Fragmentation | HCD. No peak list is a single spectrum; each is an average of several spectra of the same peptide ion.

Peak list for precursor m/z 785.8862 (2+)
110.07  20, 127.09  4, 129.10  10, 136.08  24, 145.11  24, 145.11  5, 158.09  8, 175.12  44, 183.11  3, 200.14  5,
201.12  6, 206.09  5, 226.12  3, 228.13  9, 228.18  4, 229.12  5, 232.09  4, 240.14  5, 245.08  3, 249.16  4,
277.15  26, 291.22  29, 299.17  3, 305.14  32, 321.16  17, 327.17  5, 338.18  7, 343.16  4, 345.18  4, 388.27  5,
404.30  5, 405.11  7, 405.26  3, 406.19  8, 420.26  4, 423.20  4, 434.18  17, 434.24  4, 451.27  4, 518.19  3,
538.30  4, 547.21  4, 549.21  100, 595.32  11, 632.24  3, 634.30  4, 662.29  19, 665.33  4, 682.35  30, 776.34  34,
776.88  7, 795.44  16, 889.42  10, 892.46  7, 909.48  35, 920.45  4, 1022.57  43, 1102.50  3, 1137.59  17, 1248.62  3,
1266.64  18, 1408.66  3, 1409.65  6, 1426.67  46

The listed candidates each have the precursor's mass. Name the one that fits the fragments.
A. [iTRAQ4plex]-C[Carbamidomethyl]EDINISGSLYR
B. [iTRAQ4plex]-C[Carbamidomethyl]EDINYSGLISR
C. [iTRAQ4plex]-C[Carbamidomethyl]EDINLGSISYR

Chosen: A ([iTRAQ4plex]-C[Carbamidomethyl]EDINISGSLYR).

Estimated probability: 0.99
Labelled peaks: 136.08 [immonium Y], 145.11 [tag ion], 158.09 [y1-17], 175.12 [y1], 183.11 [int(IS-18)], 200.14 [int(IN-28)], 201.12 [int(IS)], 228.13 [int(IN)], 229.12 [int(DI)], 232.09 [int(SGS)], 245.08 [int(ED)], 277.15 [a1], 305.14 [b1], 321.16 [y2-17], 338.18 [y2], 343.16 [int(DIN)], 345.18 [int(ISGS)], 406.19 [a2], 434.18 [b2], 434.24 [y3-17], 451.27 [y3], 538.30 [y4], 549.21 [b3], 595.32 [y5], 634.30 [a4], 662.29 [b4], 665.33 [y6-17], 682.35 [y6], 776.34 [b5], 776.88 [precursor-18(2+)], 795.44 [y7], 889.42 [b6], 892.46 [y8-17], 909.48 [y8], 1022.57 [y9], 1102.50 [b9-18], 1137.59 [y10], 1248.62 [y11-18], 1266.64 [y11]